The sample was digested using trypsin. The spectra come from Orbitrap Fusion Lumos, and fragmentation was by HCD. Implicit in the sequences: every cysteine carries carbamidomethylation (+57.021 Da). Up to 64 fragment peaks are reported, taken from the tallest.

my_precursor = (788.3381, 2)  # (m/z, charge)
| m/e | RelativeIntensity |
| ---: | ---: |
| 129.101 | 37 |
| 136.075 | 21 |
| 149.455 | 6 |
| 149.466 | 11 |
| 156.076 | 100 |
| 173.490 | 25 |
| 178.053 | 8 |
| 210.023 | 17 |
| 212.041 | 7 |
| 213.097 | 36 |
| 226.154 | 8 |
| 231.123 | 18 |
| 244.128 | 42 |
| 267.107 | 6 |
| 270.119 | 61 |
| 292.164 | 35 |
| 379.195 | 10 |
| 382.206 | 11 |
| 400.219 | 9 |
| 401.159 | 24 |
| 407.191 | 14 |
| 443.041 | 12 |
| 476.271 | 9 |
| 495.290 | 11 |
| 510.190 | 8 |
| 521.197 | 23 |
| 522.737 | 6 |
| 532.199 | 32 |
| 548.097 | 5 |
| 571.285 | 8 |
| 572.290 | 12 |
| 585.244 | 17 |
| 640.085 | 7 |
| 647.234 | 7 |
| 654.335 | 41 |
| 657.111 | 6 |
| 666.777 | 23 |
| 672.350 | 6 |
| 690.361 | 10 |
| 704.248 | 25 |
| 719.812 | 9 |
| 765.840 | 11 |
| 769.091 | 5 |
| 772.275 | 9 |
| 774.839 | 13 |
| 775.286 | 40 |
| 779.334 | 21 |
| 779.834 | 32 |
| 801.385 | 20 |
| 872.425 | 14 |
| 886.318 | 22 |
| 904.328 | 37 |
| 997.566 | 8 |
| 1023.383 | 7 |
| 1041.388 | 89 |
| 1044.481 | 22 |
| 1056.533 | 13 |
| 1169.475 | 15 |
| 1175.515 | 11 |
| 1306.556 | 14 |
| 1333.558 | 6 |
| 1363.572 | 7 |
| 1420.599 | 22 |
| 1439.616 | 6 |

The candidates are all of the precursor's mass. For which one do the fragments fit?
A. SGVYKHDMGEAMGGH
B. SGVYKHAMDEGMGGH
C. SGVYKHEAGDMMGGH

The answer is C. Matched fragment ions of the b and y series: 17 for A, 17 for B and 25 for C.

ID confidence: confident, 99%
Peak identities: y1+ 156.076; y2+ 213.097; y3+ 270.119; y4+ 401.159; y5+ 532.199; y6+ 647.234; y7+ 704.248; y8+ 775.286; y9+ 904.328; y10+ 1041.388; y10++ 521.197; y11+ 1169.475; y11++ 585.244; y12++ 666.777; b3+ 244.128; b4+ 407.191; b6+ 672.350; b7+ 801.385; b8+ 872.425; b10+ 1044.481; b10++ 522.737; b11+ 1175.515; b12+ 1306.556; b13+ 1363.572; b14+ 1420.599; y9-H2O+ 886.318; y10-H2O+ 1023.383; b6-H2O+ 654.335; a4+ 379.195; p-H2O++ 779.334; p-NH3++ 779.834; internal HE 267.107; internal YK 292.164; imm Y 136.075